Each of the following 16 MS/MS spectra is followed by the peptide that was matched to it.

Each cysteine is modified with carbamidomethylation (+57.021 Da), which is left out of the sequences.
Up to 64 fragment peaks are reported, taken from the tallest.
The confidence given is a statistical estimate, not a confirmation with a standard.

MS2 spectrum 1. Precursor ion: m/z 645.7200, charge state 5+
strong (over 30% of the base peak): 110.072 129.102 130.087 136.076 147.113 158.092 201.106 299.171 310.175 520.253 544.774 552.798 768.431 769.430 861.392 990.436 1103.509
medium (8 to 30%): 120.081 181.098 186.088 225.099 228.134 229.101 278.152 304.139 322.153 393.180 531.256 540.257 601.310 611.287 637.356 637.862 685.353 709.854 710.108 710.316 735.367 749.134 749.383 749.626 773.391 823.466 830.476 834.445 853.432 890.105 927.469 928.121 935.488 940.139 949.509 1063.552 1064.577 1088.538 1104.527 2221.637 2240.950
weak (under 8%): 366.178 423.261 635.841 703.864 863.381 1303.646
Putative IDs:
- KYKAEDEKQRDKVSSKNSLESYAFN(deam)MK - fairly confident
Molecular formula: C139H222N38O48S; Matched intensity: 28%; Source protein: Heat shock cognate 71 kDa protein (HSPA8, P11142); Taxon: Homo sapiens
Matched peaks: 147.113 [y1], 278.152 [y2], 393.180 [y3], 540.257 [y4], 611.287 [y5], 861.392 [y7], 990.436 [y8], 1103.509 [y9], 735.367 [b6], 853.432 [b14^2+], 129.102 [y1-H2O], 130.087 [y1-NH3], 120.081 [imm. F], 136.076 [imm. Y]

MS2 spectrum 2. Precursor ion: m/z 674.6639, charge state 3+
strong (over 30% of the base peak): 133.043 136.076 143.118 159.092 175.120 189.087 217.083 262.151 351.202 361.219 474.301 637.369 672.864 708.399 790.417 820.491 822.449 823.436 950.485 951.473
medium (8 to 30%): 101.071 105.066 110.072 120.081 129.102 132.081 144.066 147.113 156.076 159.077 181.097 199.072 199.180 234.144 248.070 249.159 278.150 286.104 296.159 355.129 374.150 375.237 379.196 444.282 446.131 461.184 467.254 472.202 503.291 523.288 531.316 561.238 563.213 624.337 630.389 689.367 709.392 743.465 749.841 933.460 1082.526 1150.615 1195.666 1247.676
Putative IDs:
- DTSCVNPPTVQNAYIVSR isolated at M+1 - fairly confident
Molecular formula: C85H137N25O30S; Matched intensity: 48%; Source protein: Complement factor H (CFH, P08603); Taxon: Homo sapiens
Matched peaks: 175.120 [y1], 262.151 [y2], 361.219 [y3], 474.301 [y4], 637.369 [y5], 708.399 [y6], 822.449 [y7], 1150.615 [y10], 1247.676 [y11], 624.337 [y11^2+], 672.864 [y12^2+], 217.083 [b2], 563.213 [b5], 199.072 [b2-H2O], 286.104 [b3-H2O], 446.131 [b4-H2O], 189.087 [a2], 278.150 [internal PPT-H2O], 296.159 [internal PPT], 374.150 [internal CVN], 461.184 [internal SCVN], 523.288 [internal PPTVQ], 101.071 [imm. Q], 133.043 [imm. C(cam)], 136.076 [imm. Y]

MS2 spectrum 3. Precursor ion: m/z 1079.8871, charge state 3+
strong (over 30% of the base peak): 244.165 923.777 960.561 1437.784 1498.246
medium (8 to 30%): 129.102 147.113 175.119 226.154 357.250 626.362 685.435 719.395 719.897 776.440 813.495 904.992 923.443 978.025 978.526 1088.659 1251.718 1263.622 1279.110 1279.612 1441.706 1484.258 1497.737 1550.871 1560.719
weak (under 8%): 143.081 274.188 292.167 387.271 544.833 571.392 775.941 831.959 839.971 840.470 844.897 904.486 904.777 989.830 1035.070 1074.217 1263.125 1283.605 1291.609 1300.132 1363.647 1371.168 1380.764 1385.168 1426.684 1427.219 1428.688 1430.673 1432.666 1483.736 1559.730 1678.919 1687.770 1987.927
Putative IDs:
- (ac)-QNLIKQNCELFEQLGEYKFQNALLVR - fairly confident
Molecular formula: C145H229N39O43S; Matched intensity: 39%; Source protein: Albumin (ALB, P02768); Taxon: Homo sapiens
Matched peaks: 175.119 [y1], 274.188 [y2], 387.271 [y3], 571.392 [y5], 685.435 [y6], 813.495 [y7], 960.561 [y8], 1088.659 [y9], 544.833 [y9^2+], 1251.718 [y10], 626.362 [y10^2+], 1380.764 [y11], 1437.784 [y12], 719.395 [y12^2+], 1550.871 [y13], 775.941 [y13^2+], 1678.919 [y14], 839.971 [y14^2+], 904.486 [y15^2+], 978.025 [y16^2+], 1559.730 [b12], 143.081 [a1], 1074.217 [p-NH3^3+], 719.897 [y12^2+ M+1], 776.440 [y13^2+ M+1], 840.470 [y14^2+ M+1], 978.526 [y16^2+ M+1]

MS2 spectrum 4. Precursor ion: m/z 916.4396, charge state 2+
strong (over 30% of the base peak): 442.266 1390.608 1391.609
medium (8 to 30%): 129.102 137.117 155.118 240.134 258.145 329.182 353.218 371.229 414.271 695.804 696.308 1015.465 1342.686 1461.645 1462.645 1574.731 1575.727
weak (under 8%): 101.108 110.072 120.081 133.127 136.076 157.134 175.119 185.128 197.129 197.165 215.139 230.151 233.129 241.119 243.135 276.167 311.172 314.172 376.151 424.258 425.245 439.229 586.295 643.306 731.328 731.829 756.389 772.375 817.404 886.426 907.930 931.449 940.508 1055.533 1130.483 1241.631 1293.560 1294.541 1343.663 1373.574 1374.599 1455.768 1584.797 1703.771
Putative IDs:
- KELAPYDENWFYTR - confident
Molecular formula: C86H118N20O25; Matched intensity: 79%; Source protein: Small ribosomal subunit protein eS19 (RPS19, P39019); Taxon: Homo sapiens
Matched peaks: 175.119 [y1], 276.167 [y2], 439.229 [y3], 586.295 [y4], 772.375 [y5], 886.426 [y6], 1015.465 [y7], 1130.483 [y8], 1293.560 [y9], 1390.608 [y10], 695.804 [y10^2+], 1461.645 [y11], 731.328 [y11^2+], 1574.731 [y12], 1703.771 [y13], 258.145 [b2], 371.229 [b3], 442.266 [b4], 817.404 [b7], 1373.574 [y10-NH3], 240.134 [b2-H2O], 241.119 [b2-NH3], 353.218 [b3-H2O], 424.258 [b4-H2O], 425.245 [b4-NH3], 101.108 [a1], 230.151 [a2], 414.271 [a4], 907.930 [p-NH3^2+], 157.134 [internal LA-CO], 185.128 [internal LA], 215.139 [internal EL-CO], 243.135 [internal EL], 314.172 [internal ELA], 376.151 [internal PYD], 120.081 [imm. F], 136.076 [imm. Y], 696.308 [y10^2+ M+1], 731.829 [y11^2+ M+1], 1391.609 [y10 M+1], 1462.645 [y11 M+1], 1575.727 [y12 M+1]

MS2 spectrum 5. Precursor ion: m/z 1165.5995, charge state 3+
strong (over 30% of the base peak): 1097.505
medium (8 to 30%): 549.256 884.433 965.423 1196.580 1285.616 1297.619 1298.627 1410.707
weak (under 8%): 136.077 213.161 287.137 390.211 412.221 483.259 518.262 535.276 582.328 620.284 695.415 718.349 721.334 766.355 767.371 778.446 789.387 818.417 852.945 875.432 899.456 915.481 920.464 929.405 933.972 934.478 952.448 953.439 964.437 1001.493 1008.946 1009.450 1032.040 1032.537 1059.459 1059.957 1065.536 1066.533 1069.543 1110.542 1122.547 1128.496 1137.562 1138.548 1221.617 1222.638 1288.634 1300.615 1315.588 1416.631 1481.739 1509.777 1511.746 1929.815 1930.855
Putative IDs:
- SKM(ox)KETAEAYLGQPVKHAVITVPAYFNDSQR - fairly confident
Molecular formula: C155H244N42O48S; Matched intensity: 51%; Source protein: Heat shock 70 kDa protein 6 (HSPA6, P17066); Taxon: Homo sapiens
Matched peaks: 390.211 [y3], 766.355 [y6], 1097.505 [y9], 549.256 [y9^2+], 1196.580 [y10], 1297.619 [y11], 1410.707 [y12], 1509.777 [y13], 718.349 [b13-H2O^2+], 767.371 [b14-NH3^2+], 213.161 [internal VI], 136.077 [imm. Y], 1298.627 [y11 M+1]

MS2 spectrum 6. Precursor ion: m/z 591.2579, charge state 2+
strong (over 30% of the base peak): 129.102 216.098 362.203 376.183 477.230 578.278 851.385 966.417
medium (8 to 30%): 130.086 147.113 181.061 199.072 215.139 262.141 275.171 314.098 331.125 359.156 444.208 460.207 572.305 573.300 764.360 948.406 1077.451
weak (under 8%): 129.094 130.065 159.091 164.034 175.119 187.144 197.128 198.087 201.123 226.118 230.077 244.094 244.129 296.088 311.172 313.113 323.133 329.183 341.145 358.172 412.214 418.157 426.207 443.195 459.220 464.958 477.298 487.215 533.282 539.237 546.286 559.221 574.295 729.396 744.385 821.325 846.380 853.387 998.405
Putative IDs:
- SQDSWTDSGAK - confident
Molecular formula: C48H72N14O21; Matched intensity: 64%; Source protein: Methyltransferase-like protein 22 (METTL22, Q9BUU2); Taxon: Homo sapiens
Matched peaks: 147.113 [y1], 275.171 [y3], 362.203 [y4], 477.230 [y5], 578.278 [y6], 764.360 [y7], 851.385 [y8], 966.417 [y9], 216.098 [b2], 331.125 [b3], 418.157 [b4], 129.102 [y1-H2O], 130.086 [y1-NH3], 201.123 [y2-NH3], 459.220 [y5-H2O], 460.207 [y5-NH3], 948.406 [y9-H2O], 1077.451 [y10-NH3], 198.087 [b2-H2O], 199.072 [b2-NH3], 313.113 [b3-H2O], 314.098 [b3-NH3], 244.094 [internal QD], 159.091 [imm. W]

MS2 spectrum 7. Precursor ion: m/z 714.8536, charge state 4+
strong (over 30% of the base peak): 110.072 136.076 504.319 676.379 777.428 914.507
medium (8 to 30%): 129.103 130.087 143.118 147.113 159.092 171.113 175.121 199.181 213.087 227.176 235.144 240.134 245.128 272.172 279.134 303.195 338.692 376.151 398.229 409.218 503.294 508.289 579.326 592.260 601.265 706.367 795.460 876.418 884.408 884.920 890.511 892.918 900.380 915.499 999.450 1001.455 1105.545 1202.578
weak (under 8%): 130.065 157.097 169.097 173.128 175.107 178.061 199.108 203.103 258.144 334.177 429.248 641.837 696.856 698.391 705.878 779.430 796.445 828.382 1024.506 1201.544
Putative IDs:
- (ac)-AEYPDLRKHNNCMASHLTPAVYAR - fairly confident
Molecular formula: C123H190N38O37S2; Matched intensity: 37%; Source protein: Creatine kinase U-type, mitochondrial (CKMT1A, P12532); Taxon: Homo sapiens
Matched peaks: 175.121 [y1], 409.218 [y3], 508.289 [y4], 579.326 [y5], 676.379 [y6], 338.692 [y6^2+], 777.428 [y7], 890.511 [y8], 334.177 [internal AVY], 376.151 [internal YPD], 110.072 [imm. H], 136.076 [imm. Y]

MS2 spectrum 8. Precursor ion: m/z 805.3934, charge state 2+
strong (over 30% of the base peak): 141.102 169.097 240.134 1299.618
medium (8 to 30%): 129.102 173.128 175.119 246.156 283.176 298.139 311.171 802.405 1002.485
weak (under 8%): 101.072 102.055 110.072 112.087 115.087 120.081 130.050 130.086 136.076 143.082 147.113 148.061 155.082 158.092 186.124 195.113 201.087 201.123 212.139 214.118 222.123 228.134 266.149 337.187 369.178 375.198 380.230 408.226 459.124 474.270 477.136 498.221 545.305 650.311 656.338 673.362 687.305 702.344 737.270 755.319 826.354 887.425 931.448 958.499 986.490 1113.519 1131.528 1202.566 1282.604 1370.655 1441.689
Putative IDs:
- PAAAPAEAEEQAVEAR - confident
Molecular formula: C67H108N20O26; Matched intensity: 81%; Source protein: Matrix-remodeling-associated protein 7 (MXRA7, P84157); Taxon: Homo sapiens
Matched peaks: 175.119 [y1], 246.156 [y2], 375.198 [y3], 474.270 [y4], 545.305 [y5], 673.362 [y6], 802.405 [y7], 931.448 [y8], 1002.485 [y9], 1131.528 [y10], 1202.566 [y11], 1299.618 [y12], 650.311 [y12^2+], 1370.655 [y13], 1441.689 [y14], 169.097 [b2], 240.134 [b3], 311.171 [b4], 408.226 [b5], 158.092 [y1-NH3], 656.338 [y6-NH3], 1113.519 [y10-H2O], 222.123 [b3-H2O], 141.102 [a2], 212.139 [a3], 283.176 [a4], 380.230 [a5], 115.087 [internal AA-CO], 143.082 [internal AA], 201.087 [internal AE], 214.118 [internal AAA], 298.139 [internal PAE], 369.178 [internal APAE], 498.221 [internal PAEAE], 101.072 [imm. Q], 102.055 [imm. E], 112.087 [imm. R-NH3]

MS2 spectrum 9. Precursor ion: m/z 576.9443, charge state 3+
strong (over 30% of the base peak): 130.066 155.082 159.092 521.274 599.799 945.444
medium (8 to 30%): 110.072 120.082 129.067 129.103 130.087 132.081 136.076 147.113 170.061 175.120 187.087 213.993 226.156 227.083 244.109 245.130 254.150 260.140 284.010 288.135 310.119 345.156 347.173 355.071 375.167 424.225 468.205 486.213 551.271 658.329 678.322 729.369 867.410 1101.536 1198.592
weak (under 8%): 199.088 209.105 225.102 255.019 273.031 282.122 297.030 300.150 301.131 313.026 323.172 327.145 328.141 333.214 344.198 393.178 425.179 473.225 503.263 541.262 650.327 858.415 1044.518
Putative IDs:
- WGTWPGVSEAHPGGYK - confident
Molecular formula: C81H109N21O22; Matched intensity: 60%; Source protein: Fibroleukin (FGL2, Q14314); Taxon: Homo sapiens
Matched peaks: 147.113 [y1], 424.225 [y4], 521.274 [y5], 658.329 [y6], 729.369 [y7], 858.415 [y8], 945.444 [y9], 473.225 [y9^2+], 1044.518 [y10], 1101.536 [y11], 551.271 [y11^2+], 1198.592 [y12], 599.799 [y12^2+], 244.109 [b2], 345.156 [b3], 129.103 [y1-H2O], 130.087 [y1-NH3], 327.145 [b3-H2O], 155.082 [internal PG], 209.105 [internal AH], 254.150 [internal PGV], 260.140 [internal TW-CO], 288.135 [internal TW], 375.167 [internal PGGY], 425.179 [internal SEAH], 541.262 [internal PGVSEA], 110.072 [imm. H], 136.076 [imm. Y], 159.092 [imm. W]

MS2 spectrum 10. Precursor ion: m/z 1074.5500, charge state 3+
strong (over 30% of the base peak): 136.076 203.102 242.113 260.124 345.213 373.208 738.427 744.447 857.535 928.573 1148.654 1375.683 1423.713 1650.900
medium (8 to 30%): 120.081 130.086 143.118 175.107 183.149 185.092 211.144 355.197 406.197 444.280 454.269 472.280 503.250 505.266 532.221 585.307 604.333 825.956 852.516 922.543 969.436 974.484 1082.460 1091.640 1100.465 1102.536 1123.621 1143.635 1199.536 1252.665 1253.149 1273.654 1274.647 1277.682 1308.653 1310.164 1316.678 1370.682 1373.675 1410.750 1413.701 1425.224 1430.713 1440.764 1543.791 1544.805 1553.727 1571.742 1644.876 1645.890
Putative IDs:
- TTGIVMDSGDGVTHTVPIYDGNALPHATLRL - fairly confident
Molecular formula: C140H225N39O46S; Matched intensity: 48%
Matched peaks: 1277.682 [y12], 1440.764 [y13], 1650.900 [y15], 825.956 [y15^2+], 1252.665 [y24^2+], 1310.164 [y25^2+], 1375.683 [y26^2+], 1425.224 [y27^2+], 203.102 [b2], 260.124 [b3], 373.208 [b4], 472.280 [b5], 1571.742 [b16], 185.092 [b2-H2O], 242.113 [b3-H2O], 355.197 [b4-H2O], 454.269 [b5-H2O], 585.307 [b6-H2O], 1553.727 [b16-H2O], 175.107 [a2], 345.213 [a4], 444.280 [a5], 183.149 [internal PI-CO], 211.144 [internal PI], 136.076 [imm. Y]

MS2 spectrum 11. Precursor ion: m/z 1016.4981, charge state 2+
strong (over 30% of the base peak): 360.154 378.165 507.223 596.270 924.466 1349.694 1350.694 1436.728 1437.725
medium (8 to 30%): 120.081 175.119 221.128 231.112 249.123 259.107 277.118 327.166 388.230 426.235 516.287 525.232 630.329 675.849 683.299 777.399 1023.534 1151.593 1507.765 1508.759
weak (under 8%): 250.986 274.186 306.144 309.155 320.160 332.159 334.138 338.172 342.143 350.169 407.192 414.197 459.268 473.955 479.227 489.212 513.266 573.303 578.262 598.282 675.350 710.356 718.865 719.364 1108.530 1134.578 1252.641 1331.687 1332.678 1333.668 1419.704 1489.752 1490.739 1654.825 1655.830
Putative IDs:
- (ac)-SFTFASPTQVFFNGANVR - confident
Molecular formula: C94H134N24O27; Matched intensity: 92%; Source protein: ATP synthase F(1) complex subunit delta, mitochondrial (ATP5F1D, P30049); Taxon: Homo sapiens
Matched peaks: 175.119 [y1], 274.186 [y2], 388.230 [y3], 459.268 [y4], 516.287 [y5], 630.329 [y6], 777.399 [y7], 924.466 [y8], 1023.534 [y9], 1151.593 [y10], 1252.641 [y11], 1349.694 [y12], 675.350 [y12^2+], 1436.728 [y13], 718.865 [y13^2+], 1507.765 [y14], 1654.825 [y15], 277.118 [b2], 378.165 [b3], 525.232 [b4], 596.270 [b5], 683.299 [b6], 1108.530 [b10], 1331.687 [y12-H2O], 1419.704 [y13-NH3], 710.356 [y13-NH3^2+], 1489.752 [y14-H2O], 1490.739 [y14-NH3], 259.107 [b2-H2O], 360.154 [b3-H2O], 507.223 [b4-H2O], 578.262 [b5-H2O], 249.123 [a2], 350.169 [a3], 306.144 [internal FAS], 309.155 [internal PTQ-H2O], 320.160 [internal TFA], 327.166 [internal PTQ], 407.192 [internal TFAS], 414.197 [internal SPTQ], 426.235 [internal PTQV], 573.303 [internal PTQVF], 120.081 [imm. F], 675.849 [y12^2+ M+1], 719.364 [y13^2+ M+1], 1350.694 [y12 M+1], 1437.725 [y13 M+1], 1508.759 [y14 M+1], 1655.830 [y15 M+1]

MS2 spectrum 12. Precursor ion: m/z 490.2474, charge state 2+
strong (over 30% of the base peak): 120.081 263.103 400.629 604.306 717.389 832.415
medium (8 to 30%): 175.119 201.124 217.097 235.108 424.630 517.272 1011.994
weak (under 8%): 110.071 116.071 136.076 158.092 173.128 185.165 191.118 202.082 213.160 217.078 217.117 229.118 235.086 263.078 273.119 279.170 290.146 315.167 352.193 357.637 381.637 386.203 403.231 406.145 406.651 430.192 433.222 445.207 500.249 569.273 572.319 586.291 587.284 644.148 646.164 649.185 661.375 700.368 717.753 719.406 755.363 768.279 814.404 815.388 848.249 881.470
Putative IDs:
- FDISNLDR - confident
Molecular formula: C42H66N12O15; Matched intensity: 76%; Source protein: Creatine kinase U-type, mitochondrial (CKMT1A, P12532); Taxon: Homo sapiens
Matched peaks: 175.119 [y1], 290.146 [y2], 403.231 [y3], 517.272 [y4], 604.306 [y5], 717.389 [y6], 832.415 [y7], 263.103 [b2], 158.092 [y1-NH3], 273.119 [y2-NH3], 386.203 [y3-NH3], 500.249 [y4-NH3], 586.291 [y5-H2O], 587.284 [y5-NH3], 700.368 [y6-NH3], 814.404 [y7-H2O], 815.388 [y7-NH3], 445.207 [b4-H2O], 235.108 [a2], 173.128 [internal IS-CO], 201.124 [internal IS], 202.082 [internal SN], 229.118 [internal DI], 315.167 [internal ISN], 430.192 [internal DISN], 120.081 [imm. F]

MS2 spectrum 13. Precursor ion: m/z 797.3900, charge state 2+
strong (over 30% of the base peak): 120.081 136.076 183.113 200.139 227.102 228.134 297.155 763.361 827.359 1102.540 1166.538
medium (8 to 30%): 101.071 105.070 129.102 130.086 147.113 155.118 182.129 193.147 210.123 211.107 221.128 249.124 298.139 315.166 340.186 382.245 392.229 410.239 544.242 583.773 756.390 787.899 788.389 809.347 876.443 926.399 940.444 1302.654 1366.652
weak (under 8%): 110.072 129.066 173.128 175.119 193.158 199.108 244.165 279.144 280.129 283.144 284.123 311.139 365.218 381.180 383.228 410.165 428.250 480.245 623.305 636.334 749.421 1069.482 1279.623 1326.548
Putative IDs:
- QVSLPELPGEYSM(ox)K - fairly confident
Molecular formula: C70H112N16O24S; Matched intensity: 75%; Source protein: Alpha-2-macroglobulin (A2M, P01023); Taxon: Homo sapiens
Matched peaks: 147.113 [y1], 381.180 [y3], 544.242 [y4], 827.359 [y7], 940.444 [y8], 1069.482 [y9], 1166.538 [y10], 583.773 [y10^2+], 1279.623 [y11], 1366.652 [y12], 228.134 [b2], 315.166 [b3], 428.250 [b4], 129.102 [y1-H2O], 130.086 [y1-NH3], 480.245 [y4-CH4SO], 763.361 [y7-CH4SO], 809.347 [y7-H2O], 876.443 [y8-CH4SO], 1102.540 [y10-CH4SO], 1302.654 [y12-CH4SO], 210.123 [b2-H2O], 211.107 [b2-NH3], 297.155 [b3-H2O], 298.139 [b3-NH3], 410.239 [b4-H2O], 636.334 [b6-H2O], 749.421 [b7-H2O], 101.071 [a1], 200.139 [a2], 788.389 [p-H2O^2+], 199.108 [internal PE-CO], 227.102 [internal PE], 284.123 [internal PGE], 340.186 [internal LPE], 623.305 [internal PELPGE], 136.076 [imm. Y]

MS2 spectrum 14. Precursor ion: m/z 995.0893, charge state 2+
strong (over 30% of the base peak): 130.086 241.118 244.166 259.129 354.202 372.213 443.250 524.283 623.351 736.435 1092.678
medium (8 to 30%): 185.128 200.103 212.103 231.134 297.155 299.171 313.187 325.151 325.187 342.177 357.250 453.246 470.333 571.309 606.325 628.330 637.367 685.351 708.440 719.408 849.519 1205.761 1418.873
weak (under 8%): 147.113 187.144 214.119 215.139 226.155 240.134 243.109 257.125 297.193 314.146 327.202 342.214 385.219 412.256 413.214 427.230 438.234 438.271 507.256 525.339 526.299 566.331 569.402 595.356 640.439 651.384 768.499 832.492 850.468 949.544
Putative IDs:
- GVTIAQ(deam)GGVLPNIQAVLLPK - confident
Molecular formula: C91H157N23O26; Matched intensity: 41%
Matched peaks: 147.113 [y1], 244.166 [y2], 357.250 [y3], 470.333 [y4], 569.402 [y5], 640.439 [y6], 768.499 [y7], 1092.678 [y10], 1205.761 [y11], 1418.873 [y14], 571.309 [b6], 628.330 [b7], 685.351 [b8], 130.086 [y1-NH3], 226.155 [y2-H2O], 240.134 [b3-H2O], 214.119 [internal GGV], 299.171 [internal QAV], 313.187 [internal IQA], 325.187 [internal LPN], 327.202 [internal GGVL], 412.256 [internal IQAV], 427.230 [internal NIQA], 438.271 [internal LPNI], 453.246 [internal PNIQ], 524.283 [internal PNIQA], 623.351 [internal PNIQAV]

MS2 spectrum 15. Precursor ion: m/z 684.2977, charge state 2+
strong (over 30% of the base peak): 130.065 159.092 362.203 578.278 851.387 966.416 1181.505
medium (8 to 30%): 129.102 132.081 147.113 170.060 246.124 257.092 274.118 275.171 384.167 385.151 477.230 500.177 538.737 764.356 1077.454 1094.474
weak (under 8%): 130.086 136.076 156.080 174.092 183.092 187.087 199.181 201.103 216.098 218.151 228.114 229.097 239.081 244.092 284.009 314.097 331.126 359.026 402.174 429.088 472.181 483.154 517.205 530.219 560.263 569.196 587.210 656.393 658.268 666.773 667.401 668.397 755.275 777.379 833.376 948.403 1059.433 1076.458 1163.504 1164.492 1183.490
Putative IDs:
- WSQDSWTDSGAK - confident
Molecular formula: C59H82N16O22; Matched intensity: 76%; Source protein: Methyltransferase-like protein 22 (METTL22, Q9BUU2); Taxon: Homo sapiens
Matched peaks: 147.113 [y1], 218.151 [y2], 275.171 [y3], 362.203 [y4], 477.230 [y5], 578.278 [y6], 764.356 [y7], 851.387 [y8], 966.416 [y9], 1094.474 [y10], 1181.505 [y11], 274.118 [b2], 402.174 [b3], 517.205 [b4], 129.102 [y1-H2O], 130.086 [y1-NH3], 560.263 [y6-H2O], 833.376 [y8-H2O], 948.403 [y9-H2O], 1076.458 [y10-H2O], 1077.454 [y10-NH3], 538.737 [y10-H2O^2+], 1163.504 [y11-H2O], 384.167 [b3-H2O], 385.151 [b3-NH3], 500.177 [b4-NH3], 587.210 [b5-NH3], 246.124 [a2], 216.098 [internal SQ], 244.092 [internal QD], 331.126 [internal SQD], 159.092 [imm. W]

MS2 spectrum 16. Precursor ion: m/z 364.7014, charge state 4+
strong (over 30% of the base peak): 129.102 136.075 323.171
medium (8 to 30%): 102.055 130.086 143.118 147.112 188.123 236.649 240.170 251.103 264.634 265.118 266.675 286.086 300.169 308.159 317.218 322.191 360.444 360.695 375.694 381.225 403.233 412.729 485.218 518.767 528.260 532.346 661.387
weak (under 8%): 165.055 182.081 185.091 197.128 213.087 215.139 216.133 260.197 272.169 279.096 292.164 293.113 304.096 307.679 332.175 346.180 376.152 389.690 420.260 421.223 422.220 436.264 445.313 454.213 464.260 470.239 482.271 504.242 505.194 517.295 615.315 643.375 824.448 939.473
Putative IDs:
- KKYPDYESKGIK - confident
Molecular formula: C67H106N16O20; Matched intensity: 70%; Source protein: Hypoxia up-regulated protein 1 (HYOU1, Q9Y4L1); Taxon: Homo sapiens
Matched peaks: 147.112 [y1], 260.197 [y2], 317.218 [y3], 445.313 [y4], 532.346 [y5], 266.675 [y5^2+], 661.387 [y6], 824.448 [y7], 412.729 [y7^2+], 939.473 [y8], 470.239 [y8^2+], 518.767 [y9^2+], 346.180 [y9^3+], 129.102 [b2^2+], 420.260 [b3], 130.086 [y1-NH3], 643.375 [y6-H2O], 322.191 [y6-H2O^2+], 240.170 [b2-NH3], 403.233 [b3-NH3], 615.315 [b5-NH3], 308.159 [b5-NH3^2+], 389.690 [b6-NH3^2+], 454.213 [b7-NH3^2+], 360.444 [p-NH3^4+], 185.091 [internal PD-CO], 213.087 [internal PD], 216.133 [internal SK], 251.103 [internal DY-CO], 265.118 [internal YE-CO], 279.096 [internal DY], 292.164 [internal KY], 293.113 [internal YE], 376.152 [internal YPD], 504.242 [internal KYPD], 505.194 [internal PDYE], 102.055 [imm. E], 136.075 [imm. Y], 360.695 [p-NH3^4+ M+1]

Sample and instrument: The sample derives from Homo sapiens. The technique used to fragment the peptides was HCD.